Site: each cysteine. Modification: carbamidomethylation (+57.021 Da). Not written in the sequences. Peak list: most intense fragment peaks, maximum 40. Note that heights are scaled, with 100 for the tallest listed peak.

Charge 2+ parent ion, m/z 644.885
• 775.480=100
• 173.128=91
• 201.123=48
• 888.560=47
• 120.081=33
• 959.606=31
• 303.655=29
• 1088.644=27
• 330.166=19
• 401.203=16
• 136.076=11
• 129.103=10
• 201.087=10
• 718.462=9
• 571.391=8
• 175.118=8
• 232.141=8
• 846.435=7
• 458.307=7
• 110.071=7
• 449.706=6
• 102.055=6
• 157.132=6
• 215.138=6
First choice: SLEALGFIILGR
Confidence: very high
Modified residues: none | Elemental formula: C60H101N15O16 | Cleavages seen: 9 of 11 | From protein: Amidase (IGS65_002230, A0AAX1K3M6) | Residues: 103-114
Peak labels: 175.12 = y1+, 232.14 = y2+, 458.31 = y4+, 571.39 = y5+, 718.46 = y6+, 775.48 = y7+, 888.56 = y8+, 959.61 = y9+, 1088.64 = y10+, 201.12 = b2+, 330.17 = b3+, 401.20 = b4+, 173.13 = a2+, 201.09 = EA internal, 102.06 = E immonium, 120.08 = F immonium

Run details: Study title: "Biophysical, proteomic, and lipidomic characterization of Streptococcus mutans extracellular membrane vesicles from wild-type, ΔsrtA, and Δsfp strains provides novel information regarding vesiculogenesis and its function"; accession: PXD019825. The sample derives from Streptococcus mutans serotype C. Experimental condition: material: cytoplasmic membrane; medium: Terleckyj defined medium; genotype: wild type. The proteins had been digested by trypsin. Which instrument? Q Exactive HF.